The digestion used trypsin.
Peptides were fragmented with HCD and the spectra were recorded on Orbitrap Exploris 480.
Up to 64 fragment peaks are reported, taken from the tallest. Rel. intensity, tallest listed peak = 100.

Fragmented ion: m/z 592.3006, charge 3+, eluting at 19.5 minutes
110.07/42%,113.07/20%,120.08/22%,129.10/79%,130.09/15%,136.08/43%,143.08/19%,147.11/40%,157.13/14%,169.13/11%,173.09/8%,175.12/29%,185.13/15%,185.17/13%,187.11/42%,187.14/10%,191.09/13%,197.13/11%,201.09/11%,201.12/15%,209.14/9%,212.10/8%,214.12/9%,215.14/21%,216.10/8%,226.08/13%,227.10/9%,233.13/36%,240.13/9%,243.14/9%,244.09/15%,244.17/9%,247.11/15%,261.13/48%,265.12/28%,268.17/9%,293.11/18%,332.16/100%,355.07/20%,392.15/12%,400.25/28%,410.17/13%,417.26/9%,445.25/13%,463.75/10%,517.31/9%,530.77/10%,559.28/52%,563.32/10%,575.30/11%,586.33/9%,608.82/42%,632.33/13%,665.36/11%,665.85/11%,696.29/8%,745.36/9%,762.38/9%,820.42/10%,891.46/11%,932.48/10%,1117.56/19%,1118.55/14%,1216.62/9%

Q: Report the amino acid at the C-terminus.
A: Arginine (R)

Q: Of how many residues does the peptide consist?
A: It has 18 residues.

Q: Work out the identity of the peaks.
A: 175.12 (y1); 216.10 (a2); 226.08 (b2-18); 244.09 (b2); 517.31 (y5); 530.77 (y11^2+); 559.28 (b5); 608.82 (y13^2+); 632.33 (y6); 665.36 (y14^2+); 665.85 (y14^2+ isotope); 932.48 (y9); 1117.56 (y12); 1216.62 (y13)

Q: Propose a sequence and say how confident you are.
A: ENTTIVGGAGDKDAIASR
Confidence in the match: firm

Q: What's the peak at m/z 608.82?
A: The signal at m/z 608.82 corresponds to y13^2+, namely the last 13 residues (VGGAGDKDAIASR), charge 2+.